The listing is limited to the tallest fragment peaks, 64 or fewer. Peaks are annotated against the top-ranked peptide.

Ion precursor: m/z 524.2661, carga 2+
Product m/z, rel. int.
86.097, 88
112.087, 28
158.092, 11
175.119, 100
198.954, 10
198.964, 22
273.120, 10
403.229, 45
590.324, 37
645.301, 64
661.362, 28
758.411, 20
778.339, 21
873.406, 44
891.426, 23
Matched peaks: 175.119: y1 +R, 403.229: y3 +LD, 778.339: y6 +MED, 891.426: y7 +L, 645.301: b5, 873.406: b7 +LD, 158.092: y1-NH3, 273.120: y2-NH3, 86.097: imm. L/I, 112.087: imm. R-NH3
Proposed sequence: RLMEDLDR
Conf.: 0.99
Calculated monoisotopic mass: 1046.5179 Da
Precursor error: -0.2 ppm
Matched intensity: 79%
Bonds covered: 4 of 7
From protein: Protein S100-A6 (S100A6, P06703)
Precursor neutral mass: 1046.518 Da

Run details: The sample material stems from Homo sapiens. Recorded for this sample: material: neutrophil extracellular trap proteins (nuclease-released); treatment: PMA (phorbol 12-myristate 13-acetate); dose: 50 nM; time: 4 h stimulation; medium: RPMI 1640 with 2% human AB serum. The digestion used trypsin. Instrument for these spectra: Q Exactive.